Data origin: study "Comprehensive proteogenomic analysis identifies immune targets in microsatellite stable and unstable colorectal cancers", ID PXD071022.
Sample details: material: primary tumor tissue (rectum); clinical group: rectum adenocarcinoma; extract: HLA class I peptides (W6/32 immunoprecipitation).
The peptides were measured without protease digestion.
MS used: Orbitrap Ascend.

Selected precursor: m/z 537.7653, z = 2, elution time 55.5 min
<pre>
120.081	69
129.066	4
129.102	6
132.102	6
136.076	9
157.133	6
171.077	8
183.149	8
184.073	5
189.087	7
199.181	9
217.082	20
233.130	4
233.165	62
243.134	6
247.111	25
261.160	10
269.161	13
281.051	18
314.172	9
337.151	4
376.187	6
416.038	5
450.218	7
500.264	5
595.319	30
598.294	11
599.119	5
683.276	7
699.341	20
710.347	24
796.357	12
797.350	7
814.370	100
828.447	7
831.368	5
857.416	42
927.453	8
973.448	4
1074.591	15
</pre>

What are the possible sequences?
FLDTSNQHL 99%

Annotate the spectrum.
120.08: Imm-F; 132.10: y1; 171.08: int TS-H2O; 189.09: int TS; 217.08: int DT; 233.17: a2; 261.16: b2; 269.16: y2; 376.19: b3; 598.29: y5; 699.34: y6; 796.36: y7-H2O; 797.35: y7-NH3; 814.37: y7; 927.45: y8

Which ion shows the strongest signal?
m/z 814.370 = y7; the last 7 residues (DTSNQHL), charge 1+.

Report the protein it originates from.
CD180 antigen (CD180, Q99467), residues 456 to 464.